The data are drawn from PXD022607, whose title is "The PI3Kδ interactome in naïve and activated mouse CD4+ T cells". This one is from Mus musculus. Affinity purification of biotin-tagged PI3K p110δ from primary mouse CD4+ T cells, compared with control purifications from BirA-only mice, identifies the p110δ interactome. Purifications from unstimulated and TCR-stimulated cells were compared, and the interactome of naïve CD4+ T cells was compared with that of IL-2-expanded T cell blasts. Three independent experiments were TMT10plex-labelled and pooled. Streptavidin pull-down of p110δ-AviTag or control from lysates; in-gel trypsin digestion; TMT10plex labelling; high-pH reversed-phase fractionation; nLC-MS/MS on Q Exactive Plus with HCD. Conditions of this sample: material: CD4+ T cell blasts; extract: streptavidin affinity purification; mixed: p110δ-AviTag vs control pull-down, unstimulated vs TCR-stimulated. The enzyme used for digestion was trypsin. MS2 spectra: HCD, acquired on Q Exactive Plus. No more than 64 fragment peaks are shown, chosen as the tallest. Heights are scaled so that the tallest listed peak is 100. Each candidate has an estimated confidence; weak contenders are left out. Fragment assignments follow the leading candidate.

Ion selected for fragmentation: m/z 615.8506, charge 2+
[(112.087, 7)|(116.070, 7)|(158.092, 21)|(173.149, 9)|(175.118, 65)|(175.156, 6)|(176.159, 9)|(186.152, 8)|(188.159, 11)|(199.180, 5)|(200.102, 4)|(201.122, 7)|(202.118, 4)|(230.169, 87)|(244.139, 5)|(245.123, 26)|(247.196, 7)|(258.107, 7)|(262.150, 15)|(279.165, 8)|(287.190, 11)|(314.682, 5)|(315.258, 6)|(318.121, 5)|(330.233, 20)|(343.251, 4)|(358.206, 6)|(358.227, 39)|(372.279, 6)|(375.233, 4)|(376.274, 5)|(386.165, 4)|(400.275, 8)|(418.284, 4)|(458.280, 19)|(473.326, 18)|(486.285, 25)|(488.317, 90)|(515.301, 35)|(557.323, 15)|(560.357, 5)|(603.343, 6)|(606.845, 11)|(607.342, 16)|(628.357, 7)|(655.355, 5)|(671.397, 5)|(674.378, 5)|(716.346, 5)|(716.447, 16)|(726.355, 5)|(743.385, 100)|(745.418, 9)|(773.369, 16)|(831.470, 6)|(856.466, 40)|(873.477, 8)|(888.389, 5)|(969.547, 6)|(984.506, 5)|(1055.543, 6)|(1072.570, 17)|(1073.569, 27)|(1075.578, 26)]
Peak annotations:
175.12,y1 +R
262.15,y2 +S
375.23,y3 +I
488.32,y4 +L
603.34,y5 +D
674.38,y6 +A
745.42,y7 +A
873.48,y8 +Q
358.23,b1 +[+229.1629]-Q
486.29,b2 +Q
557.32,b3 +A
628.36,b4 +A
743.39,b5 +D
856.47,b6 +L
969.55,b7 +I
158.09,y1-NH3
244.14,y2-H2O
245.12,y2-NH3
358.21,y3-NH3
726.36,b5-NH3
330.23,a1
606.85,parent-H2O++
607.34,parent-NH3++
200.10,internal QA
201.12,internal IS
258.11,internal AAD
386.17,internal QAAD
112.09,R-NH3 immonium
230.17,tag ion
Candidate sequences:
#1 [+229.1629]-QQAADLISR	99%
Elemental formula: C49[13C]4H92N15[15N]O17
Monoisotopic mass: 1229.6931 Da
Precursor mass error: -5.2 ppm
Explained intensity: 66%
Species: Mus musculus
Order not fixed by the main ion series: none